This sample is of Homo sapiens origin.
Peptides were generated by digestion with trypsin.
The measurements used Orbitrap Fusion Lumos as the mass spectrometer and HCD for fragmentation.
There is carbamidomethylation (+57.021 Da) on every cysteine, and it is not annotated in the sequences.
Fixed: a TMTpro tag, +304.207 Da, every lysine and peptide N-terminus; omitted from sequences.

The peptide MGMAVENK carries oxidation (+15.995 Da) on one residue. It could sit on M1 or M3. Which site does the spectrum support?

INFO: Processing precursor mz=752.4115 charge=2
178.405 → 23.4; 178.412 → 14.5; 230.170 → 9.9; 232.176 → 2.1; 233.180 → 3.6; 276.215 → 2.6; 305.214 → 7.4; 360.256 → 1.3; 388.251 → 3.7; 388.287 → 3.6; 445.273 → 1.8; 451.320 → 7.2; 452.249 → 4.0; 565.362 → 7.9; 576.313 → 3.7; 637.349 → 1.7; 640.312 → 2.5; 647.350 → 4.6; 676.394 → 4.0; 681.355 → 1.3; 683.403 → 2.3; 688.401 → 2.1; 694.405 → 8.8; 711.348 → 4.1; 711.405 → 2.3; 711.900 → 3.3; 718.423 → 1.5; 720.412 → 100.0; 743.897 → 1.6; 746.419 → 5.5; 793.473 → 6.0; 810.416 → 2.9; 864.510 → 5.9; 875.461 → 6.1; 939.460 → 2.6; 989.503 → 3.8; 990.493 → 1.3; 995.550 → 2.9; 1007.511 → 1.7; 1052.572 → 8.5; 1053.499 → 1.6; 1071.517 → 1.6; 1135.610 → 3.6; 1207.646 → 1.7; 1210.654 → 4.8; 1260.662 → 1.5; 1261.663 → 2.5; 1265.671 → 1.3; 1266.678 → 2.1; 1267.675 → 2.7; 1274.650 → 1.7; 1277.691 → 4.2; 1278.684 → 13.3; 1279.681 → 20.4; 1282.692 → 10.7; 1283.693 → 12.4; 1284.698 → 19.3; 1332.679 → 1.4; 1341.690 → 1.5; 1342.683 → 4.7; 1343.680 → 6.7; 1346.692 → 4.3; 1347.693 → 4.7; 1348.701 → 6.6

Ion evidence (b1 at 452.249, y6 at 995.550 and y7 at 1052.572) fits M1, not M3. The site is M1: M(ox)GMAVENK.

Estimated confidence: near certain, 99%
Assigned peaks: whole tag (305.21) | b2-CH4SO (445.27) | y1 (451.32) | b1 (452.25) | y2 (565.36) | b3-CH4SO (576.31) | b3 (640.31) | b4-CH4SO (647.35) | y3-H2O (676.39) | y3 (694.41) | b4 (711.35) | precursor-CH4SO 2+ (720.41) | precursor-NH3 2+ (743.90) | b5-CH4SO (746.42) | y4 (793.47) | b5 (810.42) | y5 (864.51) | b6-CH4SO (875.46) | b6 (939.46) | b7-CH4SO (989.50) | y6 (995.55) | y7 (1052.57) | b7 (1053.50)